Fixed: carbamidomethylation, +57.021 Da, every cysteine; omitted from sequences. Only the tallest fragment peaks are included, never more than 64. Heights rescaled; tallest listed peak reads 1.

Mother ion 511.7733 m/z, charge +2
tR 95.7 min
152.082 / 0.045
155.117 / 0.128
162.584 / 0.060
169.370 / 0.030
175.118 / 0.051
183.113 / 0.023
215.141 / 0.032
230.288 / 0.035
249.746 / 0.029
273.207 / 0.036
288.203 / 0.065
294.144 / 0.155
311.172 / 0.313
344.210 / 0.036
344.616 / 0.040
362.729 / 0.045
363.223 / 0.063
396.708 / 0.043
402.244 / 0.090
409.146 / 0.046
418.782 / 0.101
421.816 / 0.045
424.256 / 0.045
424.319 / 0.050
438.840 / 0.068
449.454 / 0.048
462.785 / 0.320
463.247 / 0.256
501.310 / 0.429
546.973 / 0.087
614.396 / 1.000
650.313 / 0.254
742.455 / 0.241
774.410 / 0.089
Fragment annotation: y1 +R (175.118), y2 +I (288.203), y3 +N (402.244), y4 +V (501.310), y5 +L (614.396), b4 (409.146), b4-H3PO4 (311.172), b5-H3PO4 (424.256), parent-H3PO4++ (462.785)
Proposed sequence: AVAS(ph)LVNIR [very strong]
Modifications: phosphorylation on S4; Calculated mass: 1021.5321 Da; Mass error: -0.1 ppm; Bonds covered: 5 of 8; Source protein: Nuclear receptor-interacting protein 1-like (LOC113114830, A0A6P6QWA0); Observed mass: 1021.532 Da; Order not fixed by the main ion series: A1-S4

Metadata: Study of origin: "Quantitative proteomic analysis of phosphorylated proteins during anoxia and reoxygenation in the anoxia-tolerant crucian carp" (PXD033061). In terms of species, the sample is from Carassius carassius. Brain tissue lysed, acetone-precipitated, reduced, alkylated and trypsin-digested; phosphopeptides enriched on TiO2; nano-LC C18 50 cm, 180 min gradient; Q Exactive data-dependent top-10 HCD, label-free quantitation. Sample details: material: brain; extract: phosphopeptides (TiO2 enrichment). Proteins were subjected to digestion with trypsin. Instrument: Q Exactive.